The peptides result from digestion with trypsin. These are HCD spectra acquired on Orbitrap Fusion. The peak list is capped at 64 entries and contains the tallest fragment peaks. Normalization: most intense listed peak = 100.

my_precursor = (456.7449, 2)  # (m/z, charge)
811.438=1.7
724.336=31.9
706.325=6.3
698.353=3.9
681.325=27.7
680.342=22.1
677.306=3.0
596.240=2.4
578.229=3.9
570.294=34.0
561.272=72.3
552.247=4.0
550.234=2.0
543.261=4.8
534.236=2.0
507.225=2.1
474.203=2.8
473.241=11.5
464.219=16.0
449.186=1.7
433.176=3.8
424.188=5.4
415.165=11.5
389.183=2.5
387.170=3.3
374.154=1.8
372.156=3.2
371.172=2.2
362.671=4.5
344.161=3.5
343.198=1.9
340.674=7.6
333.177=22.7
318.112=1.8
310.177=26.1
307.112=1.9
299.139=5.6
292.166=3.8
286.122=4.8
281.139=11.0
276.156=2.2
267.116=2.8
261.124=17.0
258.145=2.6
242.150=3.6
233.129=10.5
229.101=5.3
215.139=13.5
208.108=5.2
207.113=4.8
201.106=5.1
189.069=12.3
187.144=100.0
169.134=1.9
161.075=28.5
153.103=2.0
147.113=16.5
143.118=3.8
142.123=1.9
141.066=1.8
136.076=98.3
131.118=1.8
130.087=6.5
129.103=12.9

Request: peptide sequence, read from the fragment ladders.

The precursor ion (m/z 456.7449, charge 2+) has a neutral mass of 911.475 Da.

y ladder, read from the C-terminal end, beginning with water plus a proton (19.018):
y1 147.113: +128.095 = K
y2 310.177: +163.064 = Y
y3 473.241: +163.064 = Y
y4 570.294: +97.053 = P
y5 698.353: +128.059 = Q
y6 811.438: +113.085 = L/I
MH+ - last y ion: 101.04 = T

From a start of one proton (1.007), the b ions read from the N-terminal end:
b2 215.139: +214.132 = a gap (could be L/I + T, in either order)
b3 343.198: +128.059 = Q

Calculated mass 911.475 Da; matched peptide TLQPYYK. Note that the steps do not separate L from I.

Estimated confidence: 99%
Marked peaks: 147.113 -> y1, 310.177 -> y2, 473.241 -> y3, 570.294 -> y4, 698.353 -> y5, 811.438 -> y6, 215.139 -> b2, 343.198 -> b3, 129.103 -> y1-H2O, 130.087 -> y1-NH3, 292.166 -> y2-H2O, 681.325 -> y5-NH3, 187.144 -> a2, 233.129 -> internal PY-CO, 242.150 -> internal LQ, 261.124 -> internal PY, 389.183 -> internal QPY, 424.188 -> internal PYY, 552.247 -> internal QPYY, 136.076 -> Y immonium